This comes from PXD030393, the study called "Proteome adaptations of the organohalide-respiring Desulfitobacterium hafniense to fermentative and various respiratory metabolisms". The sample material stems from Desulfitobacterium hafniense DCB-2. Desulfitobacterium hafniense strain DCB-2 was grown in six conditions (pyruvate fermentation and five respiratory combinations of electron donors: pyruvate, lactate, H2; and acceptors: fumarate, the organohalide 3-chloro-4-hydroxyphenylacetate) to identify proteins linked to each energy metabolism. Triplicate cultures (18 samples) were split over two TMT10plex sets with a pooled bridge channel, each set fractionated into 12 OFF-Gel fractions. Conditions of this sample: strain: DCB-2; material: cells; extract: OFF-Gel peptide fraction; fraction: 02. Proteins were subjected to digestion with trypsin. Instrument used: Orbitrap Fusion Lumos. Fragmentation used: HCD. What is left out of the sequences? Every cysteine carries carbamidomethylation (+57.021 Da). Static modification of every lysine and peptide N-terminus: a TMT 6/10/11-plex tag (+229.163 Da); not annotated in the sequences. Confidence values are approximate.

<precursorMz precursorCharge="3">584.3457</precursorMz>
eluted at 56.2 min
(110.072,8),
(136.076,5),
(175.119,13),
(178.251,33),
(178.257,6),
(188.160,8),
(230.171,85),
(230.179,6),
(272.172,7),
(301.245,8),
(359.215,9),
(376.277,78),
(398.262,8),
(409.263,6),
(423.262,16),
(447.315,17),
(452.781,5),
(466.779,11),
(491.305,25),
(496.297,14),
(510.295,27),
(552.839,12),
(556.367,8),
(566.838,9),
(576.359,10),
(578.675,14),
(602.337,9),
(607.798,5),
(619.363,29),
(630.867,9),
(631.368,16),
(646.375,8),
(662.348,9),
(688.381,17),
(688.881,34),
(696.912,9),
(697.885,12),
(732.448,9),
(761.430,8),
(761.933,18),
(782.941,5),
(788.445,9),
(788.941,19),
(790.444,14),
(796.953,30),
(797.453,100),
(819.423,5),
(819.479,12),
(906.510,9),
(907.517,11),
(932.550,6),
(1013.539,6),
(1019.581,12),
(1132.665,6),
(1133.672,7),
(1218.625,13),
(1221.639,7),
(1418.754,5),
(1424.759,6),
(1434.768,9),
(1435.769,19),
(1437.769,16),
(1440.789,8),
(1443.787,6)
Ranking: {"EKESSIQDK": 0.99}
Modified residues: only the fixed ones | Precursor mass error: +4.1 ppm | Matched intensity: 43% | Cleavages seen: 7 of 8 | Taxon: Desulfitobacterium hafniense | Precursor neutral mass: 1750.015 Da | Stretches of unproven order: K2-E3
Ion assignments: 376.277 [y1], 491.305 [y2], 619.363 [y3], 732.448 [y4], 819.479 [y5], 906.510 [y6], 696.912 [y8++], 359.215 [b1], 423.262 [b3++], 932.550 [b4], 466.779 [b4++], 1019.581 [b5], 510.295 [b5++], 1132.665 [b6], 566.838 [b6++], 630.867 [b7++], 688.381 [b8++], 602.337 [y3-NH3], 578.675 [precursor-NH3+++], 230.171 [whole tag], 907.517 [y6 M+1], 1133.672 [b6 M+1]